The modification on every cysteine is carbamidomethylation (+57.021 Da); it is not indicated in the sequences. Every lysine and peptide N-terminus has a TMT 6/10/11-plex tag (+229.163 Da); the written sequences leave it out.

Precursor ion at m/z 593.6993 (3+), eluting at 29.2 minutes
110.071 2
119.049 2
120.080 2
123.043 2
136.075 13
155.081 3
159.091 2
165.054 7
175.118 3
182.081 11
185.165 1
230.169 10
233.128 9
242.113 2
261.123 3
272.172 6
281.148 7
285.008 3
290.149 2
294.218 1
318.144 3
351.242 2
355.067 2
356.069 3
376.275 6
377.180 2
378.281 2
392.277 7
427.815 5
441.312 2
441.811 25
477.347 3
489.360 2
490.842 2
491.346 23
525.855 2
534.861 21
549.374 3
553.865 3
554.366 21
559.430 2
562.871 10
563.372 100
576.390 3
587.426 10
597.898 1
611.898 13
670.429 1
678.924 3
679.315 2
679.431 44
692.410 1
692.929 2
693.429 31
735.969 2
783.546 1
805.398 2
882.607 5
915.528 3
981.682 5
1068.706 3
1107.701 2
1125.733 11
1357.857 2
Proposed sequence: KPVVVSGPYIVY, very strong
Formula: C81[13C]8H141N15[15N]2O20
Backbone bonds with an ion: 10 of 11
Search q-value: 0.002
Protein: Breast cancer metastasis-suppressor 1-like protein (BRMS1L, Q5ZLL9)
Protein positions: 200-211
Taxon: Gallus gallus
Cleavage: one end was not made by the enzyme
Annotated peaks:
110.071 2 ?
119.049 2 ?
120.080 2 ?
123.043 2 ?
136.075 13 imm(Y)
155.081 3 internal-GP
159.091 2 ?
165.054 7 ?
175.118 3 ?
182.081 11 y1
185.165 1 ?
230.169 10 intact tag
233.128 9 internal-PY-28
242.113 2 internal-SGP
261.123 3 internal-PY
272.172 6 ?
281.148 7 y2
285.008 3 ?
290.149 2 ?
294.218 1 b1(2+)
318.144 3 internal-GPY
351.242 2 ?
355.067 2 ?
356.069 3 ?
376.275 6 ?
377.180 2 ?
378.281 2 ?
392.277 7 b3(2+)
427.815 5 ?
441.312 2 ?
441.811 25 b4(2+)
477.347 3 ?
489.360 2 ?
490.842 2 ?
491.346 23 b5(2+)
525.855 2 b6-18(2+)
534.861 21 b6(2+)
549.374 3 ?
553.865 3 ?
554.366 21 b7-18(2+)
559.430 2 a1
562.871 10 ?
563.372 100 b7(2+)
576.390 3 ?
587.426 10 b1
597.898 1 ?
611.898 13 b8(2+)
670.429 1 ?
678.924 3 ?
679.315 2 ?
679.431 44 ?
692.410 1 ?
692.929 2 ?
693.429 31 b9(2+)
735.969 2 ?
783.546 1 b3
805.398 2 ?
882.607 5 b4
915.528 3 ?
981.682 5 b5
1068.706 3 b6
1107.701 2 ?
1125.733 11 b7
1357.857 2 ?

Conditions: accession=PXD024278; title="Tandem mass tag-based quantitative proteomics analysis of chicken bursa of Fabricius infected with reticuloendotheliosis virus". Source organism: Gallus gallus. Conditions of this sample: strain: specific-pathogen-free chicken; material: bursa of Fabricius; fraction: 5. The digesting enzyme was trypsin. Run on Q Exactive Plus, fragmented with HCD.